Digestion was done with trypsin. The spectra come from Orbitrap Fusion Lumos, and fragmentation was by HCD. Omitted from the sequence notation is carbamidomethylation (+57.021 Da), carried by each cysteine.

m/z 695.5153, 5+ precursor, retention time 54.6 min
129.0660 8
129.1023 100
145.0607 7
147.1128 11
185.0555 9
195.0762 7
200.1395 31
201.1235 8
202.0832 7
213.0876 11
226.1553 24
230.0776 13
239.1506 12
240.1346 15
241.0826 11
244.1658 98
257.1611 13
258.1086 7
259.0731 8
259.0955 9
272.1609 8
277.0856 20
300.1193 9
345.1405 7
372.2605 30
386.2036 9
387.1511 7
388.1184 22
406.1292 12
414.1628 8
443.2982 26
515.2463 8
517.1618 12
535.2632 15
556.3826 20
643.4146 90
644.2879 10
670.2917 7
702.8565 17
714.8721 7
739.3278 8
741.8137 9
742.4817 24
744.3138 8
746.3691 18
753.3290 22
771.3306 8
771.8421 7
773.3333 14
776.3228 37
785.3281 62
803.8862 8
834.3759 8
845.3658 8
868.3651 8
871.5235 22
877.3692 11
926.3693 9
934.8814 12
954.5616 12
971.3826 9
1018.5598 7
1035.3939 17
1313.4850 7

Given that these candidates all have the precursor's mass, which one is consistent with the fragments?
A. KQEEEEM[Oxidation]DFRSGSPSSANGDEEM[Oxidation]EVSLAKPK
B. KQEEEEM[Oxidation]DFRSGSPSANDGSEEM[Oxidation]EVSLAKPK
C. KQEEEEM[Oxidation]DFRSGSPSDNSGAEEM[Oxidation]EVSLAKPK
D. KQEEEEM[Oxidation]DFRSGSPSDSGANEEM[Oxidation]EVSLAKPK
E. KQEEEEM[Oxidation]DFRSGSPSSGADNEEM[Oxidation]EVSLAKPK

Option: C; peptide: KQEEEEM[Oxidation]DFRSGSPSDNSGAEEM[Oxidation]EVSLAKPK. Series b and y, matched ions: 19 for A, 19 for B, 22 for C, 20 for D and 19 for E.

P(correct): 99%
Marked peaks:
ion	m/z
y1	147.1128
y2	244.1658
y3	372.2605
y4	443.2982
y5	556.3826
y6	643.4146
y7	742.4817
y8	871.5235
y9	1018.5598
y13^2	702.8565
y14^2	746.3691
b2	257.1611
b3	386.2036
b4	515.2463
b5	644.2879
b6	773.3333
b8	1035.3939
b12^2	741.8137
b13^2	785.3281
b15^2	877.3692
b16^2	934.8814
b21^3	776.3228
y1-H2O	129.1023
y2-H2O	226.1553
y9-CH4SO	954.5616
b2-H2O	239.1506
b2-NH3	240.1346
b15-H2O^2	868.3651
b16-NH3^2	926.3693
int(GA)	129.0660
int(SG)	145.0607
int(AK)	200.1395
int(SL)	201.1235
int(NS)	202.0832
int(DN)	230.0776
int(QE)	258.1086
int(EM[Oxidation]-H2O)	259.0731
int(SLA)	272.1609
int(EM[Oxidation])	277.0856
int(PSD)	300.1193
int(SGAE)	345.1405
int(QEE)	387.1511
int(EEM[Oxidation]-H2O)	388.1184
int(EEM[Oxidation])	406.1292
int(PSDN)	414.1628